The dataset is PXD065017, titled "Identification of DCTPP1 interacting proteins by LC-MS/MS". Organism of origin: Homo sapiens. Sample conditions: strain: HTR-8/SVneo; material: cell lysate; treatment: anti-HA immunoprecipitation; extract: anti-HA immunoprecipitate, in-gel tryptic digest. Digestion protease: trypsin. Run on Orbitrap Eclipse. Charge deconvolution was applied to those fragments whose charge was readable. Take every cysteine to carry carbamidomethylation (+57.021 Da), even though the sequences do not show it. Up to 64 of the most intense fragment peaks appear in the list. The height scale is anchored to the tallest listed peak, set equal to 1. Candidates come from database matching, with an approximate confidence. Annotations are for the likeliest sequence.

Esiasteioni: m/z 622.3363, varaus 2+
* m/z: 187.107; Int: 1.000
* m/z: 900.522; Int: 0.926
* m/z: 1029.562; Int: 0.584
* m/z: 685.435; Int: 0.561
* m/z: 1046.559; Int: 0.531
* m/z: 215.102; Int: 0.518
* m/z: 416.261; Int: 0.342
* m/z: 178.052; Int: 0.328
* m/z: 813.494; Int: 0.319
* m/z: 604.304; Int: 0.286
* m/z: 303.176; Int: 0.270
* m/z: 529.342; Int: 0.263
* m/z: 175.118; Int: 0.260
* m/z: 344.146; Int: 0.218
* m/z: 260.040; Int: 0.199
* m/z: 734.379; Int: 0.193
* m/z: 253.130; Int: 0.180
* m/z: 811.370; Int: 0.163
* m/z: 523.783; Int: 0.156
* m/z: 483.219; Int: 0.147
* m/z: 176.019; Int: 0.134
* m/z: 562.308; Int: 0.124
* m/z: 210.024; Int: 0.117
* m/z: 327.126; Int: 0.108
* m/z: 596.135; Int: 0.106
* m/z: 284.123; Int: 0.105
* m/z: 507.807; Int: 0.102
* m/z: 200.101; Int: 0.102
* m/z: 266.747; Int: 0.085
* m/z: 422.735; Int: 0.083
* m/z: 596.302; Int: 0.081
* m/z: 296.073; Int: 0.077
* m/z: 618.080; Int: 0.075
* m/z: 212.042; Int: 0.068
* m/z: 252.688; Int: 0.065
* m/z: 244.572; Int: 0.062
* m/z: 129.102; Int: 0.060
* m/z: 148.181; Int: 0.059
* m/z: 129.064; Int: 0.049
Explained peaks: 175.118 (y1), 187.107 (a2), 215.102 (b2), 303.176 (y2), 344.146 (b3), 416.261 (y3), 529.342 (y4), 685.435 (y5), 811.370 (b7-17), 813.494 (y6), 900.522 (y7), 1029.562 (y8)
Rank 1: DVESQK(fo)ILQR
Match probability: 90%
Could also be: -
Modifications: formylation on K6
Formula: C52H90N16O19
Precursor mass error: +1.0 ppm
Share of listed intensity explained: 60%
Bonds covered: 8 of 9
Protein match: Protein LSM12 (LSM12, Q3MHD2)
Residues: 172-181
Taxon: Homo sapiens
Observed mass: 1242.658 Da